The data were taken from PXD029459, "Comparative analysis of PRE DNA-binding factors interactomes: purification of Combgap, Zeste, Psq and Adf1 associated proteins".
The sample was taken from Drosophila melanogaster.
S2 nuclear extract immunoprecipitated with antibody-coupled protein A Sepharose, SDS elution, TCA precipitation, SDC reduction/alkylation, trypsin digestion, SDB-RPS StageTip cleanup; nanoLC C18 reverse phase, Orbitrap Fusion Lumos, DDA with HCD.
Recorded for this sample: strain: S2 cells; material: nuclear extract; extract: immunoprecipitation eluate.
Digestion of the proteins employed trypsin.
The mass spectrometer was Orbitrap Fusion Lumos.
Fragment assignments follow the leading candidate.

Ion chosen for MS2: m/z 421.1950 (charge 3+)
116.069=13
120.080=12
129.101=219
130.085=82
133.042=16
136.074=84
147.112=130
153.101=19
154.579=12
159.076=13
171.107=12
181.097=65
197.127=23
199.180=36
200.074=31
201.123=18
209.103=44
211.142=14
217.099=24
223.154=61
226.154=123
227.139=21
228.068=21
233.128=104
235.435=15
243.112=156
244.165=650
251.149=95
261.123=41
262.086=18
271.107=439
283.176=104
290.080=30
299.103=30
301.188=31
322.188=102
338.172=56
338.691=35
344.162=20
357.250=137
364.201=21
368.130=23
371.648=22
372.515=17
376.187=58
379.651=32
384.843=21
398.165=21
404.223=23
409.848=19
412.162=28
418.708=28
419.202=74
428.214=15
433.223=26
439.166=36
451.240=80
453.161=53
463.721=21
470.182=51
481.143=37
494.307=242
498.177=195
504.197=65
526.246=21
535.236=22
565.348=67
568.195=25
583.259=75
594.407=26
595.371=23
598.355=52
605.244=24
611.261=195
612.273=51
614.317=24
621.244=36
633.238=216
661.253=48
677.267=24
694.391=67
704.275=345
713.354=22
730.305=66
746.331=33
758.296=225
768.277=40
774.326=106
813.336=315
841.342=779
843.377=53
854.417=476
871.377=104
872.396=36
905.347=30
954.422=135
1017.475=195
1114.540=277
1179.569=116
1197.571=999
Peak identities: {"147.112": "y1+ +K", "244.165": "y2+ +P", "357.250": "y3+ +I", "494.307": "y4+ +H", "565.348": "y5+ +A", "283.176": "y5++", "694.391": "y6+ +E", "854.417": "y7+ +C(+57.02)", "1017.475": "y8+ +Y", "1114.540": "y9+ +P", "568.195": "b4+", "768.277": "b6+ +EA", "453.161": "b7++ +H", "129.101": "y1-H2O+", "130.085": "y1-NH3+", "226.154": "y2-H2O+", "227.139": "y2-NH3+", "338.691": "y6-H2O++", "418.708": "y7-H2O++", "419.202": "y7-NH3++", "181.097": "b2-CH4SO+", "344.162": "b3-CH4SO+", "704.275": "b6-CH4SO+", "217.099": "a2+", "322.188": "internal-AHI", "498.177": "internal-C(+57.02)EAH", "758.296": "internal-PYC(+57.02)EAH", "133.042": "C(cam) immonium", "136.074": "Y immonium"}
Candidates, best first:
#1 M(+15.99)PYC(+57.02)EAHIPK (0.99)
Formula: C55H84N14O16S2 | Theoretical neutral mass: 1260.5631 Da | Taxon: Drosophila melanogaster | Measured neutral mass: 1260.563 Da | Residues the ladder does not order: none